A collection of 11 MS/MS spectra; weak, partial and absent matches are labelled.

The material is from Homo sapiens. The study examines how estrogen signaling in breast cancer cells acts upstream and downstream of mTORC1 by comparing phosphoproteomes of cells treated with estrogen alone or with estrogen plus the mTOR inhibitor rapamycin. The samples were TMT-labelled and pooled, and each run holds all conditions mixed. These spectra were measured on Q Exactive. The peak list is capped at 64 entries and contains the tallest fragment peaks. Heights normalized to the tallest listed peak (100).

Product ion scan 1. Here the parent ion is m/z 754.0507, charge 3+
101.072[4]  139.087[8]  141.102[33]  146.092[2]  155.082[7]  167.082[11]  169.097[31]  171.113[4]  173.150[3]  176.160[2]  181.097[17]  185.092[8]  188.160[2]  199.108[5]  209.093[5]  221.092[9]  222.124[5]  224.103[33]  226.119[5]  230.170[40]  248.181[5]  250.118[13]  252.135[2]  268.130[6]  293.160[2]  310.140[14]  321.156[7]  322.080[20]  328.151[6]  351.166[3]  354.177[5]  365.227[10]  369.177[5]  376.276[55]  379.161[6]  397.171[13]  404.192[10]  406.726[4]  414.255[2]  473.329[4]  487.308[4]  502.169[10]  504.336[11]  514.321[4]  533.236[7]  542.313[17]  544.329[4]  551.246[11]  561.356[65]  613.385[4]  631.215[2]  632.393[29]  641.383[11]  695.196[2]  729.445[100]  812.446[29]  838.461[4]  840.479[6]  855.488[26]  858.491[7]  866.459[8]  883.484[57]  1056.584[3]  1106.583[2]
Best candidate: [TMT6plex]-PSQVNGAPGS[Phospho]PTEPAGQK[TMT6plex]
Certainty: firm, 98%
Other possibilities: none
PTMs: a TMT 6/10/11-plex tag on the N-terminus, phosphorylation on S10 and a TMT 6/10/11-plex tag on K18
Intensity explained: 76%
From protein: Myb-binding protein 1A (MYBBP1A, Q9BQG0)
Ions assigned:
729.45: y5
561.36: y3
883.48: b7
376.28: y1
230.17: whole tag
141.10: AP-CO internal
169.10: AP internal
812.45: b6
632.39: y4
855.49: a7
322.08: PGS[Phospho] internal
542.31: b3
181.10: PT-H2O internal
310.14: PTE-H2O internal
641.38: b4
504.34: y2
365.23: y5++
866.46: b7-NH3
858.49: y6
155.08: PG internal
840.48: y6-H2O
328.15: PTE internal
354.18: PAGQ internal
226.12: GAP internal
199.11: PT internal
514.32: a3
487.31: y2-NH3
171.11: PT-CO internal
101.07: imm Q
613.39: a4
544.33: y3-NH3
1056.58: y8
1106.58: b10-H3PO4
414.26: b2

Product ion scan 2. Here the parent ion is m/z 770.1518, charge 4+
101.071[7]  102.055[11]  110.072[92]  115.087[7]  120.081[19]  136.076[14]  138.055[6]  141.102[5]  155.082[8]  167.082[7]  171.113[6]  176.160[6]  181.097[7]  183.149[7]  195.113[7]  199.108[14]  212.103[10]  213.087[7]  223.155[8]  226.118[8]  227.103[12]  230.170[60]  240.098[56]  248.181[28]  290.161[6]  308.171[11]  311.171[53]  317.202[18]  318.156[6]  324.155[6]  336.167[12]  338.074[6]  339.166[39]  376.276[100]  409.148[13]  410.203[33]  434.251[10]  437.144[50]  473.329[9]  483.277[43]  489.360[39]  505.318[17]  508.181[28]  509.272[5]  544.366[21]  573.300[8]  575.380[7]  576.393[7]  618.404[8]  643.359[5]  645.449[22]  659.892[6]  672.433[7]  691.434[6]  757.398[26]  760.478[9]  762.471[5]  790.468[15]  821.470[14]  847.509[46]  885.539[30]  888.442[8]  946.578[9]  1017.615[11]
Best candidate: unassigned

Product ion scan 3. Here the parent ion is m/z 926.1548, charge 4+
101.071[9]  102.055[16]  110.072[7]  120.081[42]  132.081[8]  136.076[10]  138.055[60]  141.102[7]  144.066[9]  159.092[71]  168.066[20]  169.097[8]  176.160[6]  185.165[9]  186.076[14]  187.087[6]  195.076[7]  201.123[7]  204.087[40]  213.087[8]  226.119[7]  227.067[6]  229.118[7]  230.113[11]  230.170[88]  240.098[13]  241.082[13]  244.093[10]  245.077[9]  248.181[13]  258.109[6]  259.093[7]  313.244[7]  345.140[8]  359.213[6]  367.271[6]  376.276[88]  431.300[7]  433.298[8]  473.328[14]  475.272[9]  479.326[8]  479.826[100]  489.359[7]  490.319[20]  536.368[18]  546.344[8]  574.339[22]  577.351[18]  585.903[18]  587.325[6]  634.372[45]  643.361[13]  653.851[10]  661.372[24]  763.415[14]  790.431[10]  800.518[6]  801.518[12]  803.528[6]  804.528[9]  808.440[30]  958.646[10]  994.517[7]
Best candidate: no peptide assigned

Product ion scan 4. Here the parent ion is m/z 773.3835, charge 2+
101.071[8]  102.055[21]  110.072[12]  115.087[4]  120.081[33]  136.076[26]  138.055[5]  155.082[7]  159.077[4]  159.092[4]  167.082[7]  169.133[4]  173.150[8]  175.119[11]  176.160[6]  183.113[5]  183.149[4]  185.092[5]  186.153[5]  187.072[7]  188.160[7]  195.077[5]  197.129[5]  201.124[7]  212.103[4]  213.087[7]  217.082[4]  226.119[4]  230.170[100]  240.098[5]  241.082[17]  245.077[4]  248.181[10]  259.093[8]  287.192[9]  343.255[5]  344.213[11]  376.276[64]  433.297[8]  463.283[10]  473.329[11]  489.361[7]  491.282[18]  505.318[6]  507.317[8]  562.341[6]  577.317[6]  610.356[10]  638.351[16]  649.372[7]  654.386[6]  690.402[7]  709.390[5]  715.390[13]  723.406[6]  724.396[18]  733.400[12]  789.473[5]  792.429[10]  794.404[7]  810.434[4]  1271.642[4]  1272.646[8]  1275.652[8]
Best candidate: [TMT6plex]-GGFFSS[Phospho]FMK[TMT6plex]
Certainty: good, 85%
Other possibilities: [TMT6plex]-GGFFS[Phospho]SFMK[TMT6plex], speculative, 10%
PTMs: a TMT 6/10/11-plex tag on the N-terminus, phosphorylation on S6 and a TMT 6/10/11-plex tag on K9
Intensity explained: 47%
From protein: Tyrosine-protein kinase ABL2 (ABL2, P42684)
Ions assigned for the first candidate:
230.17: whole tag
376.28: y1
120.08: imm F
724.40: precursor-H3PO4++
491.28: b3
638.35: b4
344.21: b2
463.28: a3
610.36: a4
287.19: b1
507.32: y2
794.40: b6-H3PO4
723.41: y4-H3PO4
654.39: y3
810.43: y5-H3PO4

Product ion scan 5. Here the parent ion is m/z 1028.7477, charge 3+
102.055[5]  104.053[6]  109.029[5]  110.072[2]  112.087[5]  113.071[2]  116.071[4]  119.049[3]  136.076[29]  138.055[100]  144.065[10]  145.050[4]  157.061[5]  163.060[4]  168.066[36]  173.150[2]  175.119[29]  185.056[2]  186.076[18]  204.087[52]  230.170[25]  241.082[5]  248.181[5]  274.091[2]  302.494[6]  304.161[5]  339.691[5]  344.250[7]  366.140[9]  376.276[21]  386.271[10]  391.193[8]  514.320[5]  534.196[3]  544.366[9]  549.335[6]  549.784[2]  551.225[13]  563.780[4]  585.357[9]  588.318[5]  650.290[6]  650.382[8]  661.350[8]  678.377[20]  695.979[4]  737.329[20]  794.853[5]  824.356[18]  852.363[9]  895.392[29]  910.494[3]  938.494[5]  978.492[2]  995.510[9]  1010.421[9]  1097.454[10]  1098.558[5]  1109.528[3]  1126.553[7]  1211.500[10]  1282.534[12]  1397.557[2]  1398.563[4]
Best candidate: unidentified

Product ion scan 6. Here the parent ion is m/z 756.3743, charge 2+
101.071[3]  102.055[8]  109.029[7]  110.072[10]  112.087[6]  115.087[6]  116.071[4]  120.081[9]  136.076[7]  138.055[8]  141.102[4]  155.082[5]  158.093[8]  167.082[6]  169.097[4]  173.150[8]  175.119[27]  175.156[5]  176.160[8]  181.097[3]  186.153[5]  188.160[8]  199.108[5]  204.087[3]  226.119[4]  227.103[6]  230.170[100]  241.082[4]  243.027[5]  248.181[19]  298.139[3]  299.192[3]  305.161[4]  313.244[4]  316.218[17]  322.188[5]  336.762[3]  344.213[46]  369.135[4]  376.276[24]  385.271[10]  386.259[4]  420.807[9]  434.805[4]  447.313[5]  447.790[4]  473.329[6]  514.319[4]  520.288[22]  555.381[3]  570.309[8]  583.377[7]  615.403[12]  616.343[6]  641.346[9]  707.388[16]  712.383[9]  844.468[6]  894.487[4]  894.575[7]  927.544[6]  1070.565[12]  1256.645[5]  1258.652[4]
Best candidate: [TMT6plex]-NPEAALS[Phospho]PTFR
Certainty: firm, 99%
Other possibilities: none
PTMs: a TMT 6/10/11-plex tag on the N-terminus and phosphorylation on S7
Intensity explained: 53%
From protein: N(6)-adenosine-methyltransferase catalytic subunit METTL3 (METTL3, Q86U44)
Ions assigned:
230.17: whole tag
344.21: b1
175.12: y1
520.29: y4
316.22: a1
707.39: precursor-H3PO4++
1070.57: y10-H3PO4
120.08: imm F
641.35: b4
712.38: b5
102.06: imm E
158.09: y1-NH3
570.31: b3
112.09: imm R-NH3
844.47: y8-H3PO4
322.19: y2
894.49: b7-H3PO4
305.16: y2-NH3
298.14: PEA internal

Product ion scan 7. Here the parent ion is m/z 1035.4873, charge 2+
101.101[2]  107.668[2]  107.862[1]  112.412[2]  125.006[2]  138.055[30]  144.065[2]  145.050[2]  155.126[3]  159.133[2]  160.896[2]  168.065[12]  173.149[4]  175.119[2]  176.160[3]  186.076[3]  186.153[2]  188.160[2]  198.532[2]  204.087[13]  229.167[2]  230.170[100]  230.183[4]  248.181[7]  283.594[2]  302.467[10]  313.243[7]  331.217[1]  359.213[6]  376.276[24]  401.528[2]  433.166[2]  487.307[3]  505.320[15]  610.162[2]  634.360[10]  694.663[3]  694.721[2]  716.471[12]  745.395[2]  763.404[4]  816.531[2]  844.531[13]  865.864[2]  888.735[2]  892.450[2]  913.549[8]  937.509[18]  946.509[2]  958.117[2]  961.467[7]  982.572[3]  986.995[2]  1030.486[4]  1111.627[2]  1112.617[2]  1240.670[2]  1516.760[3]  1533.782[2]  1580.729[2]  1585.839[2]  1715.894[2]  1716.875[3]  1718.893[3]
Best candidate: [TMT6plex]-EK[TMT6plex]QS[Phospho]S[Phospho]EEEEK[TMT6plex]
Certainty: firm, 99%
Other possibilities: none
PTMs: a TMT 6/10/11-plex tag on the N-terminus, a TMT 6/10/11-plex tag on K2, phosphorylation on S4, phosphorylation on S5 and a TMT 6/10/11-plex tag on K10
Intensity explained: 53%
From protein: Zinc transporter SLC39A7 (SLC39A7, Q92504)
Ions assigned:
230.17: whole tag
376.28: y1
505.32: y2
844.53: b3
716.47: b2
634.36: y3
913.55: b4-H3PO4
961.47: y6-H3PO4
359.21: b1
763.40: y4
487.31: y2-H2O
892.45: y5
745.40: y4-H2O
816.53: a3
331.22: a1

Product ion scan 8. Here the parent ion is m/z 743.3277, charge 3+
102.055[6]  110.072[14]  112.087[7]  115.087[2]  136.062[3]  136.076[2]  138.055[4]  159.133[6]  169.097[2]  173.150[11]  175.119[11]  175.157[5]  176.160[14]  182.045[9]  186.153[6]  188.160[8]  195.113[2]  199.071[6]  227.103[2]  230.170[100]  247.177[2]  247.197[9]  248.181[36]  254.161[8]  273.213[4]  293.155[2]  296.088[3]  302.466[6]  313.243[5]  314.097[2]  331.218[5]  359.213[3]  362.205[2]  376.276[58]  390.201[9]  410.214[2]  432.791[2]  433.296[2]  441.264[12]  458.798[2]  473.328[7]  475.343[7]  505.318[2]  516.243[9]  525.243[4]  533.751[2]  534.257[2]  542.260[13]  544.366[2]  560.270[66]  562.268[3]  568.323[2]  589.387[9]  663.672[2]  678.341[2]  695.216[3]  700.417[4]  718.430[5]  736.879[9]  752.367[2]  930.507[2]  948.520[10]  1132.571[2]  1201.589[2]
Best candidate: [TMT6plex]-C[Carbamidomethyl]TS[Phospho]PRSS[Phospho]DTEENVK[TMT6plex]
Certainty: tentative, 50%
Other possibilities: [TMT6plex]-C[Carbamidomethyl]TS[Phospho]PRS[Phospho]SDTEENVK[TMT6plex], tentative, 40%; [TMT6plex]-C[Carbamidomethyl]TS[Phospho]PRSSDT[Phospho]EENVK[TMT6plex], speculative, 5%
From protein: Myc proto-oncogene protein (MYC, P01106)
Ions assigned for the first candidate:
230.17: whole tag
560.27: b3-H3PO4
376.28: y1
948.52: y6
390.20: b1
589.39: y3
736.88: y11-H3PO4++
475.34: y2
112.09: imm R-NH3
102.06: imm E
718.43: y4
700.42: y4-H2O
1132.57: y8-H3PO4
362.21: a1
930.51: y6-H2O

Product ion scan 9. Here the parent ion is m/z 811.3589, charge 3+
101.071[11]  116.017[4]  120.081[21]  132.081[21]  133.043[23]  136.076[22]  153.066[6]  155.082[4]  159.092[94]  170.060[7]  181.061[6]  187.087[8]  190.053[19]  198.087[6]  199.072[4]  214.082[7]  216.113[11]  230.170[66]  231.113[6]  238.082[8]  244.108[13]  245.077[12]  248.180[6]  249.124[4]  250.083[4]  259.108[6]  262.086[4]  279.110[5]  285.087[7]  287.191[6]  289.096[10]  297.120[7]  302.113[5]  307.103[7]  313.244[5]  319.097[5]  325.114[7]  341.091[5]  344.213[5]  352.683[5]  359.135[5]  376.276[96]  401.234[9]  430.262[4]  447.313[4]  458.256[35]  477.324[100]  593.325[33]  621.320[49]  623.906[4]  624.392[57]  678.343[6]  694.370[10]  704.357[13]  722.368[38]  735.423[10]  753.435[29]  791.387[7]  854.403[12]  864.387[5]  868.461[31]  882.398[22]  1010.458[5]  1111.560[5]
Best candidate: [TMT6plex]-GGGGYTC[Carbamidomethyl]QS[Phospho]GSGWDEFTK[TMT6plex]
Certainty: tentative, 55%
Other possibilities: [TMT6plex]-GGGGYTC[Carbamidomethyl]QSGS[Phospho]GWDEFTK[TMT6plex], tentative, 40%
From protein: Desmoplakin (DSP, P15924)
Ions assigned for the first candidate:
477.32: y2
376.28: y1
159.09: imm W
230.17: whole tag
624.39: y3
621.32: b5
722.37: b6
458.26: b4
593.33: a5
868.46: y5
753.44: y4
133.04: imm C(cam)
136.08: imm Y
882.40: b7
120.08: imm F
704.36: b6-H2O
244.11: GW internal
854.40: a7
245.08: DE internal
216.11: GW-CO internal
101.07: imm Q
735.42: y4-H2O
289.10: C[Carbamidomethyl]Q internal
694.37: a6
401.23: b3
231.11: FT-H2O internal
287.19: b1
1010.46: b8
1111.56: y7
359.14: GWD internal
302.11: WD internal
344.21: b2
864.39: b7-H2O
249.12: FT internal
430.26: a4
262.09: TC[Carbamidomethyl] internal

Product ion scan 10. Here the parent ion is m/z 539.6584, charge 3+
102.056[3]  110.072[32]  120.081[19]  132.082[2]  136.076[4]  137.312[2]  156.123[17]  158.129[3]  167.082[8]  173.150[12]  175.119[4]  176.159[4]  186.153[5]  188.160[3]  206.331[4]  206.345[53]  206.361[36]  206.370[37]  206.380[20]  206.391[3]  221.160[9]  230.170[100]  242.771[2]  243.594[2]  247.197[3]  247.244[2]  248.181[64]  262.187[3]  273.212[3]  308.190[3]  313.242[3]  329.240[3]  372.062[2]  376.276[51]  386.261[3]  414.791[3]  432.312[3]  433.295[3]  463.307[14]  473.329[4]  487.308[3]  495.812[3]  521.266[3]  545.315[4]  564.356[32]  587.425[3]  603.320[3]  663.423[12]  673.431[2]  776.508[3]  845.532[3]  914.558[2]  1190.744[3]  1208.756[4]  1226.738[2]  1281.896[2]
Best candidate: [TMT6plex]-K[TMT6plex]SS[Phospho]LVTSK[TMT6plex]
Certainty: fair, 75%
Other possibilities: [TMT6plex]-K[TMT6plex]S[Phospho]SLVTSK[TMT6plex], speculative, 25%
From protein: Alpha-endosulfine (ENSA, O43768)
Ions assigned for the first candidate:
230.17: whole tag
376.28: y1
564.36: y3
463.31: y2
663.42: y4
587.43: b1
845.53: y6-H3PO4
776.51: y5

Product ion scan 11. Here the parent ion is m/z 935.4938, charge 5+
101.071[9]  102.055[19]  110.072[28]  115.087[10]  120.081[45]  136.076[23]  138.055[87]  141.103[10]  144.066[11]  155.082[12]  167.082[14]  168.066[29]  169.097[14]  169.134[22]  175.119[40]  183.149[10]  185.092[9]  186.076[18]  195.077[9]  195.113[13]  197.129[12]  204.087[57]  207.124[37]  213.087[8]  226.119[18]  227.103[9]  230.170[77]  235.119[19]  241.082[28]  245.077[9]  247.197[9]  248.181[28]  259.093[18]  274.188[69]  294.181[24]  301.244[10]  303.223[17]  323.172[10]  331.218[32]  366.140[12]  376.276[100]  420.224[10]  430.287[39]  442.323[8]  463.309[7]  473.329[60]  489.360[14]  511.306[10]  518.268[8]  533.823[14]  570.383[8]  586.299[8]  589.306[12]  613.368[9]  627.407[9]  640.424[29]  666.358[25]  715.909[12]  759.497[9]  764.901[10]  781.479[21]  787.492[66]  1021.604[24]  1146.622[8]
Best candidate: unassigned